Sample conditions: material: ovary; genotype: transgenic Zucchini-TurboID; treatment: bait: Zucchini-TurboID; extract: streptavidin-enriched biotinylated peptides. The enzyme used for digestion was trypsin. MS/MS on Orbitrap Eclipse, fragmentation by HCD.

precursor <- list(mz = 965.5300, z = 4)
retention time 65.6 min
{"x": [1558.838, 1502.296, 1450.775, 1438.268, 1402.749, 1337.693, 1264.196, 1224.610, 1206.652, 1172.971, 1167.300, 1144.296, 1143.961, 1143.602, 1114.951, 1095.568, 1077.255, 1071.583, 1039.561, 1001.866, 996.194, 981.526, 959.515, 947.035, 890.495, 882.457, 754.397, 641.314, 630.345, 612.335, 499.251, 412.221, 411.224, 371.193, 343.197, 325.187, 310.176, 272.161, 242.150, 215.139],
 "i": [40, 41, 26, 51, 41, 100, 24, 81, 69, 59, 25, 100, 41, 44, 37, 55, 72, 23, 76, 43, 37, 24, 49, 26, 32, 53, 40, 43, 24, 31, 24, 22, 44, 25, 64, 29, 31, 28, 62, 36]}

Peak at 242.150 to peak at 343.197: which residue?
A gap of 101.047 fits threonine (T), residue mass 101.048.

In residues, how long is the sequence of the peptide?
Length: 34 residues.

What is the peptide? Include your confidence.
AGITSSLLLQANYIKESRIVNHLIENVQLTETYK
Confidence: 99%

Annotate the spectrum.
1144.296: y29^3 iso1, 1337.693: y11, 1224.610: y10, 1039.561: y26^3, 1077.255: y27^3, 1206.652: y31^3, 343.197: b4, 242.150: b3, 1172.971: y30^3, 1095.568: y9, 882.457: y7, 1438.268: y24^2, 411.224: y3, 1143.602: y19^2, 641.314: y5, 1001.866: y25^3, 1502.296: y25^2, 1402.749: y23^2, 1143.961: y29^3, 754.397: y6, 1558.838: y26^2, 1114.951: y28^3, 215.139: internal IT, 310.176: y2, 612.335: b7-H2O, 325.187: b4-H2O, 272.161: internal GIT, 1450.775: y12, 499.251: b6-H2O, 630.345: b7, 1264.196: y21^2, 981.526: y8, 412.221: b5-H2O

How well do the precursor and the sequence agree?
Theoretical m/z = 965.5296, thus error = +0.5 ppm.

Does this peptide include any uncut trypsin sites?
Yes: after K15 and R18 (2 in all).

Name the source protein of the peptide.
Apolipophorins (apolpp, Q9V496), residues 211 to 244 (shared; other genes: 1).